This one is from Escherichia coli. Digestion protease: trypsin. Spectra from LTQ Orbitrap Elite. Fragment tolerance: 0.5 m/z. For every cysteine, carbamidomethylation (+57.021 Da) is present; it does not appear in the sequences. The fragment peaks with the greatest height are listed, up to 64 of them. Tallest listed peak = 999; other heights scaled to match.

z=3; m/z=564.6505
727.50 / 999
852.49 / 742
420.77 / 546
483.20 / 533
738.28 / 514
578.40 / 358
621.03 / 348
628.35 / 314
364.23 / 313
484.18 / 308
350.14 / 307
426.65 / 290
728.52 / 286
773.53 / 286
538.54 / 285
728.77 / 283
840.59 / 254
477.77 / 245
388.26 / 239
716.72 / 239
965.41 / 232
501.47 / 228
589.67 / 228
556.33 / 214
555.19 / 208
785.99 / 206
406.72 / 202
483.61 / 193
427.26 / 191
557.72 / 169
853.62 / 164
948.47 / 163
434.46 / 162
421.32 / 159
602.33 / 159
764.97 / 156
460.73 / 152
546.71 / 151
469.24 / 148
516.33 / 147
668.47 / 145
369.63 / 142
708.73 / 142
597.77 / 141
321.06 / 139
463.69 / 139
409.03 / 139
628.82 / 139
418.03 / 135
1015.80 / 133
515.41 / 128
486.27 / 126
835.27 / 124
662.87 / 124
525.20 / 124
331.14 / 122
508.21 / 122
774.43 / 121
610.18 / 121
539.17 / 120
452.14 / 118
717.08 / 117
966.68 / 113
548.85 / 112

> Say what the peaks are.
- 364.23: b7++
- 420.77: b8++
- 426.65: y8++
- 434.46: y4
- 477.77: b9++
- 483.20: y9++
- 515.41: b5
- 578.40: y6
- 589.67: y11++
- 621.03: b12-H2O++
- 628.35: b6
- 717.08: b14++
- 727.50: b7
- 728.52: b7 13C
- 738.28: y7
- 773.53: b15++
- 840.59: b8
- 852.49: y8
- 853.62: y8 13C
- 965.41: y9

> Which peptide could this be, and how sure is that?
SSKLVLVLNCGSSSLK
Certainty: very strong, 99%

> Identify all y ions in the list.
y4, y6, y7, y8, y9 and y11.

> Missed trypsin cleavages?
1 missed, following K3.

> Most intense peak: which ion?
The ion b7 gives the peak at m/z 727.50; it corresponds to the first 7 residues (SSKLVLV), charge 1+.

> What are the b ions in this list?
b5, b6, b7, b8, b9, b14 and b15.